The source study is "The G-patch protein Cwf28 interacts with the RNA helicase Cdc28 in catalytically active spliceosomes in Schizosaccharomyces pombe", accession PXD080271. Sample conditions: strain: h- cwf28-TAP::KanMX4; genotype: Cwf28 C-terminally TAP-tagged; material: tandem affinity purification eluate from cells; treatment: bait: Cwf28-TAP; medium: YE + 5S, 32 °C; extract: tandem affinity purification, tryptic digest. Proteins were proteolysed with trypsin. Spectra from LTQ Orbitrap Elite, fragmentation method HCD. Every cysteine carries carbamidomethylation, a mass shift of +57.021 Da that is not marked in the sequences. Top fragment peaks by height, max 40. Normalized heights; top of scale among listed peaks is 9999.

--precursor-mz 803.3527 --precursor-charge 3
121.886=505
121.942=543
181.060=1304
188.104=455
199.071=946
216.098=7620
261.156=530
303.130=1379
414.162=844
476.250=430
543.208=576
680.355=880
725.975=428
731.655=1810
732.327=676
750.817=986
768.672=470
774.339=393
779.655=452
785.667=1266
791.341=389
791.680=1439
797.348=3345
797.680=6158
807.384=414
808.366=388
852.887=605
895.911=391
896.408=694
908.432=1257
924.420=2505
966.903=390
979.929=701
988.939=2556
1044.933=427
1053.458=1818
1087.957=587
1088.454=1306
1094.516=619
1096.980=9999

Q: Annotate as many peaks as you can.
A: a2 188.104 | b2-NH3 199.071 | b2 216.098 | y2 261.156 | b3 303.130 | b4-H2O 414.162 | y4 476.250 | b5-H2O 543.208 | y12²⁺ 680.355 | y20³⁺ 731.655 | b14²⁺ 750.817 | y21³⁺ 774.339 | precursor-H2O³⁺ 797.348 | precursor-NH3³⁺ 797.680 | y7 807.384 | y16²⁺ 895.911 | y16²⁺ M+1 896.408 | y8 908.432 | y17²⁺ 924.420 | b18²⁺ 966.903 | y18-H2O²⁺ 979.929 | y18²⁺ 988.939 | y19²⁺ 1053.458 | y20-NH3²⁺ 1088.454 | y20²⁺ 1096.980

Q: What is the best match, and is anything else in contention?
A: SQSEEGSNDDHKSVTTTESQNK, probability 0.99